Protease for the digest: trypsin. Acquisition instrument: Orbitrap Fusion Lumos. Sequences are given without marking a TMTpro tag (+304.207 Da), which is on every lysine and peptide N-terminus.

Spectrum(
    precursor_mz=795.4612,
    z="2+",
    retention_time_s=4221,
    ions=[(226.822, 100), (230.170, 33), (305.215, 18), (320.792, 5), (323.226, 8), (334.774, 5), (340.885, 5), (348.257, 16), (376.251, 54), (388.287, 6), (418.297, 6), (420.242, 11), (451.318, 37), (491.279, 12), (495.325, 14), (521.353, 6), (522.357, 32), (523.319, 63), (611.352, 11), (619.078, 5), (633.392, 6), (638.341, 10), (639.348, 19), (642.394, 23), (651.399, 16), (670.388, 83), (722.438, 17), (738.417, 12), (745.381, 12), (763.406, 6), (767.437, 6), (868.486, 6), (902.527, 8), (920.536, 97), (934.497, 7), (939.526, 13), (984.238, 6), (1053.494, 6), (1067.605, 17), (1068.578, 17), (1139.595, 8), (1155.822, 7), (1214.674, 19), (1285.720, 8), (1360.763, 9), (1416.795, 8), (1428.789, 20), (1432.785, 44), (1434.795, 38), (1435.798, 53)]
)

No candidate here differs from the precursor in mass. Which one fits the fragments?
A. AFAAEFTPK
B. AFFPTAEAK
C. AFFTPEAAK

It is B, AFFPTAEAK. Matched b and y ions: 6 for A, 14 for B and 12 for C.

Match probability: 99%
Identified fragments:
305.215,tag ion
348.257,a1
376.251,b1
451.318,y1
495.325,a2
522.357,y2
523.319,b2
633.392,y3-H2O
642.394,a3
651.399,y3
670.388,b3
722.438,y4
767.437,b4
868.486,b5
902.527,y6-H2O
920.536,y6
939.526,b6
1067.605,y7
1139.595,b8
1214.674,y8